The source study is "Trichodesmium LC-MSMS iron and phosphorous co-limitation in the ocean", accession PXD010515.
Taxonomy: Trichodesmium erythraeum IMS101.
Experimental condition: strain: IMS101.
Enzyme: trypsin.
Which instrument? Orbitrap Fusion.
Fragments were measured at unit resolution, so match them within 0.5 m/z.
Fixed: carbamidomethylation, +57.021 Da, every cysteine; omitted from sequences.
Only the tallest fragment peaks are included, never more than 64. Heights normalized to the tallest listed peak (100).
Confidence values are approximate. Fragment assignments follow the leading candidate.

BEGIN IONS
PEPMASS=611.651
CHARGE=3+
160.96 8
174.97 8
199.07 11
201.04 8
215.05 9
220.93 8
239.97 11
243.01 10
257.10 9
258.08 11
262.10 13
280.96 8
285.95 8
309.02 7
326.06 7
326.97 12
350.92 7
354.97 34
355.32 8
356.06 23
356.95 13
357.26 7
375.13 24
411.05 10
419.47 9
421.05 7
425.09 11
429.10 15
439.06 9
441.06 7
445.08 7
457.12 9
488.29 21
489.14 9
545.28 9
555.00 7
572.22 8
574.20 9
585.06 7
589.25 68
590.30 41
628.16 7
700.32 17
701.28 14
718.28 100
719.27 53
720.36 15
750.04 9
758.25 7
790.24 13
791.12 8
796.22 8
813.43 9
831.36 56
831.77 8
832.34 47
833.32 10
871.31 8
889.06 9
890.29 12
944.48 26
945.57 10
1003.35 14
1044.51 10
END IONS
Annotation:
  160.96 a2
  174.97 y1
  262.10 y2
  375.13 y3
  429.10 b4-NH3
  445.08 b8^2
  488.29 y4
  489.14 y4 M+1
  572.22 y5-NH3
  574.20 b5
  589.25 y5
  700.32 y6-H2O
  718.28 y6
  719.27 y6 M+1
  758.25 y13^2
  790.24 b7
  791.12 b7 M+1
  813.43 y7-H2O
  831.36 y7
  871.31 b8-H2O
  944.48 y8
  945.57 y8 M+1
Top candidate: GMEQQSEVILETLLSR
Confidence in the match: very high, 99%
Modifications: none
Molecular formula: C77H133N21O28S
Bonds covered: 11 of 15
Protein's organism: Trichodesmium erythraeum
Measured neutral mass: 1831.931 Da
Order not fixed by the main ion series: G1-E3, S6-E7